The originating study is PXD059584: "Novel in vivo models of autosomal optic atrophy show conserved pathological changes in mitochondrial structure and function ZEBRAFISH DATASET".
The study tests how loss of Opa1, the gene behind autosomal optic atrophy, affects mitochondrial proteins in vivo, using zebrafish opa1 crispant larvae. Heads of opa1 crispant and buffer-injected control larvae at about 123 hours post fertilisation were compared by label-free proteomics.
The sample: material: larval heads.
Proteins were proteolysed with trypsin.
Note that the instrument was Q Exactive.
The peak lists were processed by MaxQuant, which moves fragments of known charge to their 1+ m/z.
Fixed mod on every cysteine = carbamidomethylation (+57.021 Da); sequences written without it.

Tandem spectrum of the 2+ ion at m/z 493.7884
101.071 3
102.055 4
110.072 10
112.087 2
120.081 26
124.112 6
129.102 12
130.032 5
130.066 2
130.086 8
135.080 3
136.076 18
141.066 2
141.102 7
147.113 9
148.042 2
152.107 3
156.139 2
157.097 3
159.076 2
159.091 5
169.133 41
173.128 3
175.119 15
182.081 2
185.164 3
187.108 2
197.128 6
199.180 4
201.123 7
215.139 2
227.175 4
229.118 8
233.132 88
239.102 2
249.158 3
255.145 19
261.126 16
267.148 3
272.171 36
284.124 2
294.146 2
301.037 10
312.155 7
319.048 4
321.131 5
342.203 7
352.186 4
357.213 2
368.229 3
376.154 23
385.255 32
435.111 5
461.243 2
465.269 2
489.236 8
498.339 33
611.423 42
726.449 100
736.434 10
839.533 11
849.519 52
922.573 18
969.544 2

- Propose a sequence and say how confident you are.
  M(ox)IDLIIPR
Conf.: 0.99
Other contenders: n/a

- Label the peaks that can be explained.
  imm R-NH3 112.087
y1 175.119
b2-CH4SO 197.128
internal LI-CO 199.180
internal ID-CO 201.123
internal LI 227.175
internal ID 229.118
a2 233.132
y2-NH3 255.145
b2 261.126
y2 272.171
b3-CH4SO 312.155
internal IDL 342.203
y3-NH3 368.229
b3 376.154
y3 385.255
a4 461.243
b4 489.236
y4 498.339
y5 611.423
y6 726.449
y7 839.533

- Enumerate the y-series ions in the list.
  y1, y2, y3, y4, y5, y6 and y7.